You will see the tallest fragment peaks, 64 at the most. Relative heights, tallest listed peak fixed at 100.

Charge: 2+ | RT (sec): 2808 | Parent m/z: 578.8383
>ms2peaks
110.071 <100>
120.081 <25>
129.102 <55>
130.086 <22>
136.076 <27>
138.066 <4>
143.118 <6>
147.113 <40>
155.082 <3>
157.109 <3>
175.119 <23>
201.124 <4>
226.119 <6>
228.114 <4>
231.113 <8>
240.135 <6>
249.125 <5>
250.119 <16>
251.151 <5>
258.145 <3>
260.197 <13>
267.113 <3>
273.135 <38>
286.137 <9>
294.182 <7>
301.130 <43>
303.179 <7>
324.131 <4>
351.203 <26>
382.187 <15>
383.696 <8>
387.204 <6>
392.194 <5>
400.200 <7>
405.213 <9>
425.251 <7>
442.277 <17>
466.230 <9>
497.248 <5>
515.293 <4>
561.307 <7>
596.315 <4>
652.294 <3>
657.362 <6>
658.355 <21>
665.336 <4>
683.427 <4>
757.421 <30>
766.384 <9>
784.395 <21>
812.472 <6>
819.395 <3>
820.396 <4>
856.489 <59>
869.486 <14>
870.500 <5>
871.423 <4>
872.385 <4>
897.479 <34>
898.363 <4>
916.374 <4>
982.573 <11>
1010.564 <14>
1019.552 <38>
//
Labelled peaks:
y1: 147.113
y2: 260.197
b4: 497.248
b5: 596.315
b7: 784.395
b8: 897.479
b9: 1010.564
y1-H2O: 129.102
y1-NH3: 130.086
b6-H2O: 665.336
b7-H2O: 766.384
b7-H2O(2+): 383.696
a8: 869.486
a9: 982.573
Matches:
1. RNPEVSTLIK, secure, 99%
Error: +0.8 ppm
Intensity explained: 28%
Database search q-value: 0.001
Protein's organism: Dehalobacter restrictus
Measured neutral mass: 1155.662 Da
Cleavage: one end was not made by the enzyme
Stretches of unproven order: R1-E4, S6-T7

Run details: The sample comes from Dehalobacter restrictus. Protein cleavage by trypsin. Instrument used: Orbitrap Exploris 480. Fragmentation used: HCD.